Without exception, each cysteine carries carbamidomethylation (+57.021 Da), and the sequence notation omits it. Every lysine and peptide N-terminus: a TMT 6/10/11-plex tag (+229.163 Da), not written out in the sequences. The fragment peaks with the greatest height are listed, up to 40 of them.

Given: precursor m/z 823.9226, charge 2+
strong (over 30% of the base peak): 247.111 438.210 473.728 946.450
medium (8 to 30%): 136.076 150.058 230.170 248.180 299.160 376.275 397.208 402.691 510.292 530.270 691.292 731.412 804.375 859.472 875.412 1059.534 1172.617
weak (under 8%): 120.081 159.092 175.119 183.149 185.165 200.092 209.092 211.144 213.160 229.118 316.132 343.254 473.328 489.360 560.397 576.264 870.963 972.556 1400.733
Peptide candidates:
1. CADDIAAIIVEPM 99%
Modifications: only the fixed ones
Cleavages seen: 9 of 12
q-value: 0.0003
Protein: Glutamate-1-semialdehyde 2,1-aminomutase (hemL, A0A6P1ZE28)
Protein positions: 194-206
Precursor neutral mass: 1645.831 Da
Termini: one end was not made by the enzyme
Residues whose order the peaks leave open: C1-D3, V10-E11
Marked peaks:
150.058  y_1
185.165  internal IV-CO
213.160  internal IV
229.118  internal DI
230.170  tag ion
247.111  y_2
576.264  b_3
691.292  b_4
804.375  b_5
875.412  b_6
946.450  b_7
1059.534  b_8
1172.617  b_9
1400.733  b_11

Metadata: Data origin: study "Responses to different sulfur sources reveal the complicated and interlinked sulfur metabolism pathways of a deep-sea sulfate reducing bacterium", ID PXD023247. Sample species: Oceanidesulfovibrio marinus. Sample conditions: run type: fraction series; strain: CS1; material: cells. The peptides come from proteins digested with trypsin. The peptide ions were fragmented by HCD; the mass spectrometer was Q Exactive Plus.